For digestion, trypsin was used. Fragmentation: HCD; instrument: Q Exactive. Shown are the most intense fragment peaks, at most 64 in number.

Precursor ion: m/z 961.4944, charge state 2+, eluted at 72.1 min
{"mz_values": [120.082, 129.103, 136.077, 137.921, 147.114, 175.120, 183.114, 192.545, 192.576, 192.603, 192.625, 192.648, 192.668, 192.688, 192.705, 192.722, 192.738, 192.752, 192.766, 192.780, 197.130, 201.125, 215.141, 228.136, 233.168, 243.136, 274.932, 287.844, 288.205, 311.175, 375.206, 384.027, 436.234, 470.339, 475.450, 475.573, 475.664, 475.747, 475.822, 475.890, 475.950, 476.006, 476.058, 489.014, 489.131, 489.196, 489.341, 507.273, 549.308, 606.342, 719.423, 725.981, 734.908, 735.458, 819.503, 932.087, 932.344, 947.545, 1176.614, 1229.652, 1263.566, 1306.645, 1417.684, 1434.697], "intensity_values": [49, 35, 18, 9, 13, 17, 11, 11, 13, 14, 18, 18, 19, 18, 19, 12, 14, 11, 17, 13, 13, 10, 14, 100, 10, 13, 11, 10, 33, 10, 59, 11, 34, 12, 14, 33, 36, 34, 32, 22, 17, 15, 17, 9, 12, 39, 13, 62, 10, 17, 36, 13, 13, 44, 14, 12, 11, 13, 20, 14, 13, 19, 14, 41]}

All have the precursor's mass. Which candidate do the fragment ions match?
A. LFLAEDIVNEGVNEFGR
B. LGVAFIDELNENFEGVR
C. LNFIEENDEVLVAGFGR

Best fit: C

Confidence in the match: 99%
Annotated peaks: 120.082 = imm F; 175.120 = y1; 228.136 = b2; 375.206 = b3; 436.234 = y4; 507.273 = y5; 606.342 = y6; 719.423 = y7; 947.545 = y9; 1176.614 = y11; 1417.684 = y13-NH3; 1434.697 = y13